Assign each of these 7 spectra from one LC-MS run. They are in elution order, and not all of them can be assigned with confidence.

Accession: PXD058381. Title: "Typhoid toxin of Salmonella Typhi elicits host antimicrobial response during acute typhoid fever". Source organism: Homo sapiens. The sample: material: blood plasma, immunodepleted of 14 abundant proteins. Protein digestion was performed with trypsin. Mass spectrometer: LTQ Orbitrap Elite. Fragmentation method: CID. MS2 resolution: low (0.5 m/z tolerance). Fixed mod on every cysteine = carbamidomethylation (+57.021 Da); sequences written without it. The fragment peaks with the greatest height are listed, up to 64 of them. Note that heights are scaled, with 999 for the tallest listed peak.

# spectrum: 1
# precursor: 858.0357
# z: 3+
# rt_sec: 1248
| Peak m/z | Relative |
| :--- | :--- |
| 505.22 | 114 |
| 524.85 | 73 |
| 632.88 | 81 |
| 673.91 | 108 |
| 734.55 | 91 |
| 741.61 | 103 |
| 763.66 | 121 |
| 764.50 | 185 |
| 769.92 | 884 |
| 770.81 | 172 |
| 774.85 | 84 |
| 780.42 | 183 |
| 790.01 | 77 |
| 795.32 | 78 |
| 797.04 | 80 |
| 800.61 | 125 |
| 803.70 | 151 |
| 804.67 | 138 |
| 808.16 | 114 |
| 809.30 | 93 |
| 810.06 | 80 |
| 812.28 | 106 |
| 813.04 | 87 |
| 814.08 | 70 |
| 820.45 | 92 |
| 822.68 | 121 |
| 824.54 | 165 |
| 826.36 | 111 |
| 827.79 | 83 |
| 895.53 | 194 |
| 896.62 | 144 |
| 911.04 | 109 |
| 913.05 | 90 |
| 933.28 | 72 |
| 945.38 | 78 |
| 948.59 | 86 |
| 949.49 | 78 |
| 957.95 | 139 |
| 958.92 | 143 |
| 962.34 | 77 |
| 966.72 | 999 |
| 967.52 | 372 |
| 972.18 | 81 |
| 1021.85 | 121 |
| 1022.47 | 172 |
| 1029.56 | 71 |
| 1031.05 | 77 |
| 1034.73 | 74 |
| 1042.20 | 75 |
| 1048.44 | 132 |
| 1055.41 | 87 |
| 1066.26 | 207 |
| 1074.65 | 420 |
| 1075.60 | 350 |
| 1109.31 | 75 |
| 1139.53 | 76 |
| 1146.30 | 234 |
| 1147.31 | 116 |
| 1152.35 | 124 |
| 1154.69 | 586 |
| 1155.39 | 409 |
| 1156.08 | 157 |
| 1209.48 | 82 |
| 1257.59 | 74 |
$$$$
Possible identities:
1. TYCSEPEKVDKD[Dehydrated]NEDFQESNR - 65%
2. TYCSEPEKVD[Dehydrated]KDNEDFQESNR - 10%
The fragments leave the site open.
Observed mass: 2571.085 Da
Peak annotations under the best match: 505.22 y4, 769.92 y19^3, 774.85 b13^2, 780.42 y6, 824.54 y20^3, 895.53 y7, 896.62 y7 M+1, 966.72 y16^2, 1031.05 y17^2, 1034.73 b17^2, 1074.65 y18^2, 1154.69 y19^2, 1209.48 b10

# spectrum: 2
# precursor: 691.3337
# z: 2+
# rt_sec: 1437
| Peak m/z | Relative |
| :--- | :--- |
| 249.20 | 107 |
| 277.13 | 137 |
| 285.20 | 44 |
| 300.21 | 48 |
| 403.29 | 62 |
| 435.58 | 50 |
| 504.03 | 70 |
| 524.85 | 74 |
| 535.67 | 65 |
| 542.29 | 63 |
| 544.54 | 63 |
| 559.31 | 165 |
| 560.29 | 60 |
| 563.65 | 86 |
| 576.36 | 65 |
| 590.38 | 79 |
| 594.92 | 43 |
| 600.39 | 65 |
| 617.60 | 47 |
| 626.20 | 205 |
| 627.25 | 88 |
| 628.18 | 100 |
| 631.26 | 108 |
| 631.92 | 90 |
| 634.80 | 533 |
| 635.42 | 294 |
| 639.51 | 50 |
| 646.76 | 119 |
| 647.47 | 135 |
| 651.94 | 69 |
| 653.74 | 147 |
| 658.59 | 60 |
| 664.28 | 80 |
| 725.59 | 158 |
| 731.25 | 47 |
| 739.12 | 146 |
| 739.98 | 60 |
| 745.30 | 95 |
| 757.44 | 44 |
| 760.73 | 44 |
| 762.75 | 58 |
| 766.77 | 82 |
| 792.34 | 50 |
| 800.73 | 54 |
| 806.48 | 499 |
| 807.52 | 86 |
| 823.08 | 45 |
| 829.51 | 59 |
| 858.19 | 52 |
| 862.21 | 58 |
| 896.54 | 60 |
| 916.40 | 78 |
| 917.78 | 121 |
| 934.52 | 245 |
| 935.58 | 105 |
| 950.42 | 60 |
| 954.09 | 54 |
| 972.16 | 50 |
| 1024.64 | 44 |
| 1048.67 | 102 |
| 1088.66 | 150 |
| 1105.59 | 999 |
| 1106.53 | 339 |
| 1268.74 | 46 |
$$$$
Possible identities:
1. IYGNQDTSS[Formyl]QLK - 55%
2. IYGNQDTS[Formyl]SQLK - 35%
The fragments leave the site open.
Observed mass: 1380.653 Da
Peak annotations under the best match: 249.20 a2, 277.13 b2, 524.85 y9^2, 559.31 b5-NH3, 560.29 b5-NH3 M+1, 576.36 b5, 590.38 y5, 634.80 y11^2, 792.34 b7, 806.48 y7, 807.52 y7 M+1, 916.40 y8-H2O, 934.52 y8, 935.58 y8 M+1, 1048.67 y9, 1105.59 y10, 1106.53 y10 M+1, 1268.74 y11

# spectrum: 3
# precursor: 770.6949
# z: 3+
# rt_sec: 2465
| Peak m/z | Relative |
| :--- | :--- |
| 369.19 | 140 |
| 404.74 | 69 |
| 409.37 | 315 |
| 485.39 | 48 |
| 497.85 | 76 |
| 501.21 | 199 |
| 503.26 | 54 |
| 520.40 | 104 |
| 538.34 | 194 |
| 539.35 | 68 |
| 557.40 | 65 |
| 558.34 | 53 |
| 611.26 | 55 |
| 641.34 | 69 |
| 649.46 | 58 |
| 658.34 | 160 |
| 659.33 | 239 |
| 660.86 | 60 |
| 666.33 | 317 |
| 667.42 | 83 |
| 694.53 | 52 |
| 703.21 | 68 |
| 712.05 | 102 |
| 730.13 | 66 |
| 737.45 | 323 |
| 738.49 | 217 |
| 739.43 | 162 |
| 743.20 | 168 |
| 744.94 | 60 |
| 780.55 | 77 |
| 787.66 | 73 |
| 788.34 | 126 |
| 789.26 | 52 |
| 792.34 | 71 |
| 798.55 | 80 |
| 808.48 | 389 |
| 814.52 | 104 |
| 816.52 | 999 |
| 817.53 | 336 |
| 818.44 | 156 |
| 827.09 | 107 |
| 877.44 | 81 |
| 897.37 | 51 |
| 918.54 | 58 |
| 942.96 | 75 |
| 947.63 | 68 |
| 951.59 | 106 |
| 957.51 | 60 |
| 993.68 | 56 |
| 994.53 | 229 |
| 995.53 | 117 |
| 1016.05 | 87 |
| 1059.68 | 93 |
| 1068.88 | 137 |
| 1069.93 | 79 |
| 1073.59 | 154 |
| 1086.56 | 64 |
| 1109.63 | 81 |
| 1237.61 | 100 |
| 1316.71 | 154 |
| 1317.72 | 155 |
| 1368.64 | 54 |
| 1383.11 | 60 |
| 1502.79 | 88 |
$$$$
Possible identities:
1. [Formyl]-RATTVTGTPCQDWAAQEPHR - 85%
Precursor error: +0.9 ppm
Cleavages seen: 12 of 19
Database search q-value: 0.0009
Observed mass: 2309.063 Da
Stretches of unproven order: R1-V5, G7-T8, P9-C10, P18-H19
Peak annotations: 369.19 y6^2, 404.74 y7^2, 409.37 y3, 497.85 y8^2, 520.40 y4-H2O, 538.34 y4, 557.40 b5, 641.34 b6-NH3, 649.46 y5-NH3, 658.34 b6, 666.33 y5, 667.42 y5 M+1, 737.45 y6, 787.66 b14^2, 798.55 y13^2 or b8-H2O, 808.48 y7, 816.52 b8, 817.53 b8 M+1, 827.09 y14^2, 877.44 y15^2, 951.59 b17^2, 994.53 y8, 995.53 y8 M+1, 1059.68 b19-H2O^2, 1068.88 b19^2, 1073.59 b10, 1109.63 y9, 1237.61 y10, 1316.71 b12, 1317.72 b12 M+1, 1502.79 b13

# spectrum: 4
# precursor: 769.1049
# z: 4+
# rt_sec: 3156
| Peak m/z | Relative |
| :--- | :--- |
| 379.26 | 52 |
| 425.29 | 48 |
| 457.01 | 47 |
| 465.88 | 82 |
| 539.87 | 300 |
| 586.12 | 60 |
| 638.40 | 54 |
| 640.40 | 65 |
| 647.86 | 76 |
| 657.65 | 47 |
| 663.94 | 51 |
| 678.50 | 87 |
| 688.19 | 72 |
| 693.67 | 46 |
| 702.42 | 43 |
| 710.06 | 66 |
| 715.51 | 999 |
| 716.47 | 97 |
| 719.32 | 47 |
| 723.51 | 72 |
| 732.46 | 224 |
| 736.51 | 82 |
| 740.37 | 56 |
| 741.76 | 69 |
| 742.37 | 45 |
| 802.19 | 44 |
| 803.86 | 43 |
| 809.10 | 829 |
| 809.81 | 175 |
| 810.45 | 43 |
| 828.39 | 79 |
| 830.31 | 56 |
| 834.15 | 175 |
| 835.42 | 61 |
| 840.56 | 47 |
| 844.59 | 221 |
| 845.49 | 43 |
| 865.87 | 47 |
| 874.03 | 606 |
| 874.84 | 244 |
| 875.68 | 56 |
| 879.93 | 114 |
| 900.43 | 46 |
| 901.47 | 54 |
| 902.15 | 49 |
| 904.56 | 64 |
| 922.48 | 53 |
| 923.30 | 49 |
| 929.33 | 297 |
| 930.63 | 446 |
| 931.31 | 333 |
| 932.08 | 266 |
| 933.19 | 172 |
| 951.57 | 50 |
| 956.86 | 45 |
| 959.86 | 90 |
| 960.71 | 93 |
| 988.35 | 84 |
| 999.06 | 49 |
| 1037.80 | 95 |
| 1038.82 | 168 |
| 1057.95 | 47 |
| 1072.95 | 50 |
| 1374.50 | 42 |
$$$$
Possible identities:
1. LYDYCDVPQCAAPSFDCGKPQVEPKK isolated at M+1 - 90%
Cleavages seen: 6 of 25
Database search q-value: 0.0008
Observed mass: 3072.390 Da (M+1 peak)
Stretches of unproven order: L1-D6, P8-Q9, P13-K26
Peak annotations: 539.87 y14^3, 715.51 y19^3 or b5, 809.10 y14^2, 830.31 b6, 844.59 y15^2, 879.93 y16^2, 929.33 b7, 959.86 y17^2

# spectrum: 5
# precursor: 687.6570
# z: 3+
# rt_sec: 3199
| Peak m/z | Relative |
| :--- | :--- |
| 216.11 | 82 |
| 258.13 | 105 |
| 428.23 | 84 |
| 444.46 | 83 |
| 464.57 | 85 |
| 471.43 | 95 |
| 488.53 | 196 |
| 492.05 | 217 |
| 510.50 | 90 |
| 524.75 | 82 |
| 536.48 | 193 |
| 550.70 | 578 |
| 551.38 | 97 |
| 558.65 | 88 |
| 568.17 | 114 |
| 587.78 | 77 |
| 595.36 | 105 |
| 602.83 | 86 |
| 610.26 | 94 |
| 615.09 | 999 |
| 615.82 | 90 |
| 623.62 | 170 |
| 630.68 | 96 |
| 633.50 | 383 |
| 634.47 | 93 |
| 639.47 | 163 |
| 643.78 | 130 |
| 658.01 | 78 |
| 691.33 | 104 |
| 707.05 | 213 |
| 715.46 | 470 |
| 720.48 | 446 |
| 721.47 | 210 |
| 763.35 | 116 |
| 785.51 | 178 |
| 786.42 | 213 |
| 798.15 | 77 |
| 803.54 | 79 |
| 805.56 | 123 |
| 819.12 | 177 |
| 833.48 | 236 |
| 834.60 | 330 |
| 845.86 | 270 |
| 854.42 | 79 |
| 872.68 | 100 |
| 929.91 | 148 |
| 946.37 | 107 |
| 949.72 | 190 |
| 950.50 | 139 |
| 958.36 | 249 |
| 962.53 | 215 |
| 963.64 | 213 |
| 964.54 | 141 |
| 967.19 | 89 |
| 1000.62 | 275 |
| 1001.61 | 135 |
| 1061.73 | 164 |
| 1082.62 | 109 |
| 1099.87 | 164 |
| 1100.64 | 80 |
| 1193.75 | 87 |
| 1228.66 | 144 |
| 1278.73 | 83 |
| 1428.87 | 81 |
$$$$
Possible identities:
1. [Formyl]-IHSGSFQSQVELSNDQEK - 85%
Precursor error: +2.2 ppm
Cleavages seen: 9 of 17
Observed mass: 2059.949 Da
Stretches of unproven order: I1-S5, F6-Q7, N14-E17
Peak annotations: 492.05 b9-H2O^2, 510.50 b5, 550.70 b10^2, 595.36 y10^2, 615.09 b11^2, 633.50 y5, 634.47 y5 M+1, 720.48 y6, 721.47 y6 M+1, 785.51 b7, 833.48 y7, 854.42 b8-H2O, 872.68 b8, 958.36 b17^2, 962.53 y8, 1000.62 b9, 1001.61 b9 M+1, 1061.73 y9, 1228.66 b11, 1428.87 b13

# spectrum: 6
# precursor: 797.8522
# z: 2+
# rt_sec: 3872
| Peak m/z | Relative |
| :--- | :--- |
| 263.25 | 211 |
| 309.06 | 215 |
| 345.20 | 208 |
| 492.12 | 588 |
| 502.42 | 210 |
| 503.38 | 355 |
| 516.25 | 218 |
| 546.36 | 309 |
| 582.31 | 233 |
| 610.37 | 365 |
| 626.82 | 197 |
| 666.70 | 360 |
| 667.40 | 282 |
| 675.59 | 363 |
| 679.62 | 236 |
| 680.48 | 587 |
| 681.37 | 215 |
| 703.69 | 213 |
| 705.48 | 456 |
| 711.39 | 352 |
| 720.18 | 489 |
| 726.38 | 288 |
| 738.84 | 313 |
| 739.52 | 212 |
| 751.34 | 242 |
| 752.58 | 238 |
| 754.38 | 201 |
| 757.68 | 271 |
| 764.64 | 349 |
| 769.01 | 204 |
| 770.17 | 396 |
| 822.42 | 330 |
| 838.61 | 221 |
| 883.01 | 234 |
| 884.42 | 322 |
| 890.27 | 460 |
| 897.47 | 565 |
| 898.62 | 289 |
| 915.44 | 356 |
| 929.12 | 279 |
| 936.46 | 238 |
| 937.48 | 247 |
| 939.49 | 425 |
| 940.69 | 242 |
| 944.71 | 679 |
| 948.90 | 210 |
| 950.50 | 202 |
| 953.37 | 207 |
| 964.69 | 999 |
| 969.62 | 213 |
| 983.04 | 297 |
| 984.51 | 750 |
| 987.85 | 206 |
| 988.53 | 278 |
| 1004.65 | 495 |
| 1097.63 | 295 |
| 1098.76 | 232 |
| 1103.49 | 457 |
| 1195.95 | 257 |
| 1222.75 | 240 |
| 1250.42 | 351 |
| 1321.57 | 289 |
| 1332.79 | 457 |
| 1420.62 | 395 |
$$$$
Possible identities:
1. [Formyl]-QDACQGDSGGVFAVR - 90%
Precursor error: +3.6 ppm
Cleavages seen: 10 of 14
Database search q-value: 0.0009
Observed mass: 1593.690 Da
Stretches of unproven order: D2-A3, G6-S8
Peak annotations: 345.20 y3, 492.12 y4, 503.38 b4, 626.82 y12^2, 705.48 y7, 720.18 y14^2, 890.27 b8, 964.69 y10, 1004.65 b10, 1103.49 b11, 1250.42 b12, 1321.57 b13, 1420.62 b14

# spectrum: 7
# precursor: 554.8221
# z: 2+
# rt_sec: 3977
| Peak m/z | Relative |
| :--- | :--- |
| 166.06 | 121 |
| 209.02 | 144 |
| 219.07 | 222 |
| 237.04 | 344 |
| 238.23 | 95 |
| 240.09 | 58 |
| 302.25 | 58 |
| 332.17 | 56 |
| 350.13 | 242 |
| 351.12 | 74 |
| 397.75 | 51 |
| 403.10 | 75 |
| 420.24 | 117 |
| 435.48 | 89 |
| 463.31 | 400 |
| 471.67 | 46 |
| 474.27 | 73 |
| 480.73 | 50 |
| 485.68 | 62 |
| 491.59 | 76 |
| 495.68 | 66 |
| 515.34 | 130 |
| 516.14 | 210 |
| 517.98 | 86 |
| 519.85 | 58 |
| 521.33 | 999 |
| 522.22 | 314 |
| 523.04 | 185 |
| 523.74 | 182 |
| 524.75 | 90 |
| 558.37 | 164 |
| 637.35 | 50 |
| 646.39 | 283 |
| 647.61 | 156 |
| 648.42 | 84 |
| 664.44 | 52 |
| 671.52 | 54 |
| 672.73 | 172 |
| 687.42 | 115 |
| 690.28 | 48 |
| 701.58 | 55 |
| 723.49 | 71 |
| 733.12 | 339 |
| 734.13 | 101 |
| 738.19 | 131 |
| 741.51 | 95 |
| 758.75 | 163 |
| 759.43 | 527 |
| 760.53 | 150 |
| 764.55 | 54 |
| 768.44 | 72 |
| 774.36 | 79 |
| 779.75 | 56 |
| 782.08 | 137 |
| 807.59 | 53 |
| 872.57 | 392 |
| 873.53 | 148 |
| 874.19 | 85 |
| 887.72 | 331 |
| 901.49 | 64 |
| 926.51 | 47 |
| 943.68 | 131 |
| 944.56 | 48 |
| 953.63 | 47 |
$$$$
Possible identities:
1. [Formyl]-HAIILLTDGK - 85%
Precursor error: +0.8 ppm
Cleavages seen: 5 of 9
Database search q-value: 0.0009
Observed mass: 1107.630 Da
Stretches of unproven order: T7-K10
Peak annotations: 166.06 b1, 209.02 a2, 219.07 b2-H2O, 237.04 b2, 332.17 b3-H2O, 350.13 b3, 351.12 b3 M+1, 403.10 y4-NH3, 420.24 y4, 463.31 b4, 515.34 y5-H2O, 558.37 b5-H2O, 646.39 y6, 671.52 b6-H2O, 741.51 y7-H2O, 759.43 y7, 760.53 y7 M+1, 872.57 y8, 873.53 y8 M+1, 926.51 y9-NH3, 943.68 y9